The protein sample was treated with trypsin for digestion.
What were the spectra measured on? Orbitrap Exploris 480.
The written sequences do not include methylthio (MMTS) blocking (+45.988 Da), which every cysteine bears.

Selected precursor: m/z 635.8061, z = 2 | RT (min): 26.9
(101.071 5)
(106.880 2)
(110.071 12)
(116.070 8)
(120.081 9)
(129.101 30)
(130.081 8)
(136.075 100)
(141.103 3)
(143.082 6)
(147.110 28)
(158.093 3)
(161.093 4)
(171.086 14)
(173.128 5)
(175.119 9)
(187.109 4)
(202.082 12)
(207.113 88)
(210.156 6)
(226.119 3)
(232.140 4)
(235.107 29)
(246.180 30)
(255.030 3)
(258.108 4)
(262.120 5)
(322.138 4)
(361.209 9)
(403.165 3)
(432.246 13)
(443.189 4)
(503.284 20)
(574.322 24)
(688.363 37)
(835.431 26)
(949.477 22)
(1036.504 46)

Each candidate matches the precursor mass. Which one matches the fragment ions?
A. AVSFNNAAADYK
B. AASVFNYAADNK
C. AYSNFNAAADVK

Final answer: C, AYSNFNAAADVK. Totals of matched b and y ions: 1 for A, 2 for B and 12 for C.

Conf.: 99%
Marked peaks:
147.110 → y1
246.180 → y2
361.209 → y3
432.246 → y4
503.284 → y5
574.322 → y6
688.363 → y7
835.431 → y8
949.477 → y9
1036.504 → y10
235.107 → b2
322.138 → b3
129.101 → y1-H2O
207.113 → a2
143.082 → internal AA
202.082 → internal SN
258.108 → internal AAD
262.120 → internal NF
120.081 → imm(F)
136.075 → imm(Y)